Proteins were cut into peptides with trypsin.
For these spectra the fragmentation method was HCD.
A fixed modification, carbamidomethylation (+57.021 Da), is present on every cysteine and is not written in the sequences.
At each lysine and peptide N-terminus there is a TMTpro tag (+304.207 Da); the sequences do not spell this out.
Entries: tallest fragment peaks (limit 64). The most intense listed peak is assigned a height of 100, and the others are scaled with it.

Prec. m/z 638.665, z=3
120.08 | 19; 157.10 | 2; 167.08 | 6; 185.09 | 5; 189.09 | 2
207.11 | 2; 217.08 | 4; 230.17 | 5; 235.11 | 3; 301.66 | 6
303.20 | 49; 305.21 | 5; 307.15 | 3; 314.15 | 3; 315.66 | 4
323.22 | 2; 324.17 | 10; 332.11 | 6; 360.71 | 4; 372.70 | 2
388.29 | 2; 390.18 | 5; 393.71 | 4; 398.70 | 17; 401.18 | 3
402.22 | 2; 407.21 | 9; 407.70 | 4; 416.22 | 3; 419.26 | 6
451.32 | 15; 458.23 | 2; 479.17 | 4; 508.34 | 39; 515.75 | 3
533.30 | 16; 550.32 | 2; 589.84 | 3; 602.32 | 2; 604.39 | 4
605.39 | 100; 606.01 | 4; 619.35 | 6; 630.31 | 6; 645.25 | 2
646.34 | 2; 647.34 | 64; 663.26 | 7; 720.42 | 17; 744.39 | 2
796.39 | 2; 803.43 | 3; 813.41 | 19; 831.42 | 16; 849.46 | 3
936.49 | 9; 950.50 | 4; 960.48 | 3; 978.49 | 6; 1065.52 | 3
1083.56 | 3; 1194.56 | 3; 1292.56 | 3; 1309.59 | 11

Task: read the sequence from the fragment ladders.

Neutral precursor mass: 1912.973 Da, from m/z 638.665 at charge 3+.

Reading the y ions from the C-terminus, with water plus a proton (19.018) as the start:
y1 451.32: +432.30 = K(+304.21)
y2 508.34: +57.02 = G
y3 605.39: +97.05 = P
y4 720.42: +115.03 = D
y5 849.46: +129.04 = E
y6 936.49: +87.03 = S
y7 1083.56: +147.07 = F
Gap between the last y ion and the whole peptide (MH+): 830.42 = a gap of unknown composition

From the N-terminus, the b series, with one proton (1.007) as its origin:
b1 419.26: +418.25 = N with the terminal +304.21
b2 533.30: +114.04 = N
b3 647.34: +114.04 = N
b4 744.39: +97.05 = P
b5 831.42: +87.03 = S
b6 978.49: +147.07 = F
b7 1065.52: +87.03 = S
b8 1194.56: +129.04 = E
b9 1309.59: +115.03 = D
What is left from the last b ion to MH+ less water: 586.38 = a gap of unknown composition

The peptide matched here is NNNPSFSEDPGK; its mass is calculated as 1912.978 Da.

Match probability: 99%
Ions assigned:
120.08	Imm-F
157.10	internal PS-CO
167.08	internal PS-H2O
185.09	internal PS
189.09	internal SE-CO
207.11	internal SF-CO
217.08	internal SE
235.11	internal SF
303.20	y3++
305.21	intact tag
332.11	internal SED
360.71	y4++
419.26	b1
451.32	y1
479.17	internal FSED
508.34	y2
533.30	b2
605.39	y3
619.35	a3
630.31	b3-NH3
647.34	b3
663.26	internal PSFSED
720.42	y4
744.39	b4
803.43	a5
813.41	b5-H2O
831.42	b5
849.46	y5
936.49	y6
950.50	a6
960.48	b6-H2O
978.49	b6
1065.52	b7
1083.56	y7
1194.56	b8
1292.56	b9-NH3
1309.59	b9